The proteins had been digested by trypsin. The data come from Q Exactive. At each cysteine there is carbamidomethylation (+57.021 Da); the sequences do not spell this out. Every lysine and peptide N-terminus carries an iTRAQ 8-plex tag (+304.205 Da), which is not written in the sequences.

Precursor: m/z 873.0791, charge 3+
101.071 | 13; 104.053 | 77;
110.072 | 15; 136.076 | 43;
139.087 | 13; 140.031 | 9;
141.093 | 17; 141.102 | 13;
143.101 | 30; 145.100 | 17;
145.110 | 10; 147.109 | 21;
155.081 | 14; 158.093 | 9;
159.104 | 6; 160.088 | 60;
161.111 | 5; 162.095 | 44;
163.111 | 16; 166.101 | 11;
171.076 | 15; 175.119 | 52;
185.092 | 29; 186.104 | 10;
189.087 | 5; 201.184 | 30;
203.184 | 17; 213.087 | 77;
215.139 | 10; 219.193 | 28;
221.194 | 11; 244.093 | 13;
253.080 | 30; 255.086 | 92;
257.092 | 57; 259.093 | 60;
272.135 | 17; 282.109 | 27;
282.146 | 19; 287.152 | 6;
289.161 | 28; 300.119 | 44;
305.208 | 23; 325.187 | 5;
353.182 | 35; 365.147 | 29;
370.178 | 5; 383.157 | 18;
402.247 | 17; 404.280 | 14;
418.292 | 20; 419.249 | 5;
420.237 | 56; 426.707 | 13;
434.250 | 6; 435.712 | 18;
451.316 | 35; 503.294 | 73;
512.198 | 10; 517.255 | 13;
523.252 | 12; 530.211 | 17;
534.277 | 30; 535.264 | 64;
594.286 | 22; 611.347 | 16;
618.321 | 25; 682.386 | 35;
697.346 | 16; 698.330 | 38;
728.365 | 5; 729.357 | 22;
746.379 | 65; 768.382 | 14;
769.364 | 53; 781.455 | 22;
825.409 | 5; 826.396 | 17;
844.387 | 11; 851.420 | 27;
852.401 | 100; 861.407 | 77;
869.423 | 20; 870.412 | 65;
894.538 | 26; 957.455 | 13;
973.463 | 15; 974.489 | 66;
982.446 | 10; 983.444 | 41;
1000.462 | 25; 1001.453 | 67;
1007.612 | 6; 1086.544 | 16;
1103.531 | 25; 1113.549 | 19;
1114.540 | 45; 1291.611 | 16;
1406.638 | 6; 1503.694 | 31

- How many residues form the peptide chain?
  Number of residues: 20.

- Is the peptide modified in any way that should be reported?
  Affirmative: deamidation on N1.

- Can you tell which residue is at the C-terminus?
  Arginine, i.e. R.

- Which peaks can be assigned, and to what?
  [(175.12, "y1 +R"), (289.16, "y2 +N"), (402.25, "y3 +I"), (503.29, "y4 +T"), (618.32, "y5 +D"), (746.38, "y6 +Q"), (861.41, "y7 +D"), (974.49, "y8 +I"), (1103.53, "y9 +E"), (1291.61, "y11 +ST"), (1406.64, "y12 +D"), (1503.69, "y13 +P"), (420.24, "b1 +N[+0.9840]"), (535.26, "b2 +D"), (698.33, "b3 +Y"), (769.36, "b4 +A"), (870.41, "b5 +T"), (1001.45, "b6 +M"), (1114.54, "b7 +L"), (158.09, "y1-NH3"), (272.14, "y2-NH3"), (728.37, "y6-H2O"), (729.36, "y6-NH3"), (844.39, "y7-NH3"), (957.46, "y8-NH3"), (594.29, "y10-NH3++"), (517.26, "b2-H2O"), (852.40, "b5-H2O"), (983.44, "b6-H2O"), (973.46, "a6"), (1086.54, "a7"), (171.08, "int. ST-H2O"), (185.09, "int. PD-CO"), (189.09, "int. ST"), (213.09, "int. PD"), (215.14, "int. TI"), (244.09, "int. DQ"), (282.11, "int. PDS-H2O"), (300.12, "int. PDS"), (530.21, "int. PDSTE"), (101.07, "imm(Q)"), (104.05, "imm(M)"), (136.08, "imm(Y)")]

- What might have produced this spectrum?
  N[+0.9840]DYATMLPDSTEIDQDTINR
Reliability: 98%

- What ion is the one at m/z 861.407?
  The ion y7 accounts for m/z 861.407: the last 7 residues (DQDTINR), charge 1+.

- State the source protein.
  Collagen alpha-2(VI) chain (COL6A2, P12110), residues 214 to 233.

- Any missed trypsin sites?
  There are none.